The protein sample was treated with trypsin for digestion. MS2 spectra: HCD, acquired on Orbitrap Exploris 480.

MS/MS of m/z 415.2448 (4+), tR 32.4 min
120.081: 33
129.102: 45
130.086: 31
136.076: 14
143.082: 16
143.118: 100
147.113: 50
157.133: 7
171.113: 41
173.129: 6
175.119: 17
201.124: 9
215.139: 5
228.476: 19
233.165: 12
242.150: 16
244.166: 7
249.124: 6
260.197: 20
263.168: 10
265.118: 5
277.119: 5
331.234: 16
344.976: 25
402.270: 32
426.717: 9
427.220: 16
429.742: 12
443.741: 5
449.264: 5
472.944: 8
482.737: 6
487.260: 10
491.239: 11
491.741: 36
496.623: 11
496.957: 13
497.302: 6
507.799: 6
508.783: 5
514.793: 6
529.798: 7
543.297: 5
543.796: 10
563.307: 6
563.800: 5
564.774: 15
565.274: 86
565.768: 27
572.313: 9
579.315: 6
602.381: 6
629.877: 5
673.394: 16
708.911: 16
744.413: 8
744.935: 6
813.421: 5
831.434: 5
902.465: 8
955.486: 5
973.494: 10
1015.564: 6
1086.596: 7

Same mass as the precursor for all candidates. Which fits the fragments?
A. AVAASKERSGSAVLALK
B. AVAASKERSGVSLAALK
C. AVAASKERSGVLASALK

Candidate B, AVAASKERSGVSLAALK.

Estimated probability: 99%
Explained peaks: 129.102 y_1-H2O; 130.086 y_1-NH3; 143.118 a_2; 147.113 y_1; 171.113 b_2; 242.150 b_3; 260.197 y_2; 331.234 y_3; 402.270 y_4; 449.264 y_13+++; 472.944 y_14+++; 496.623 y_15+++; 496.957 y_15+++ isotope; 563.307 b_12-H2O++; 563.800 b_12-NH3++; 572.313 b_12++; 602.381 y_6; 629.877 y_12++; 673.394 y_13++; 708.911 y_14++